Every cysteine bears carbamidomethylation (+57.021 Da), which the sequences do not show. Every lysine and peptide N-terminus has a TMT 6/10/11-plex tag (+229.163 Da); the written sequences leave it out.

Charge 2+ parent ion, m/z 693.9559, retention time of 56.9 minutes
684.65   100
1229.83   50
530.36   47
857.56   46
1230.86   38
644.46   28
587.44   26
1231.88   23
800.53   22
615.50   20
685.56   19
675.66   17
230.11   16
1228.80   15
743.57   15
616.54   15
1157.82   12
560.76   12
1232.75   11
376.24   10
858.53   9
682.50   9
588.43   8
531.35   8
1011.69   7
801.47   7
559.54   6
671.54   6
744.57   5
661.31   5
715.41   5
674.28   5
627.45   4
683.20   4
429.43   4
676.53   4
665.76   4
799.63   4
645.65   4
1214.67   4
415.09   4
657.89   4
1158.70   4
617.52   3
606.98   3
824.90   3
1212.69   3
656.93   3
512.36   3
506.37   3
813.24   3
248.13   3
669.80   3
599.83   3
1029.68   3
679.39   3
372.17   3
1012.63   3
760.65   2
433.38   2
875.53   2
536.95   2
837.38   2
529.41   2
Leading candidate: KGVNPGK
Reliability: 0.99
Monoisotopic mass: 1385.8963 Da | Share of listed intensity explained: 48% | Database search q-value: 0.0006
Identified fragments: 376.24 y1 | 433.38 y2 | 512.36 y3-H2O | 530.36 y3 | 531.35 y3 isotope | 559.54 a1 | 587.44 b1 | 588.43 b1 isotope | 644.46 y4 or b2 | 684.65 precursor-H2O++ | 743.57 b3 or y5 | 800.53 y6 | 801.47 y6 isotope | 857.56 b4 | 858.53 b4 isotope | 1011.69 b6 | 1012.63 b6 isotope

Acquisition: Source organism: Homo sapiens. Digested with trypsin. Instrument = Orbitrap Fusion; fragmentation = CID. Fragments were measured at unit resolution, so match them within 0.5 m/z.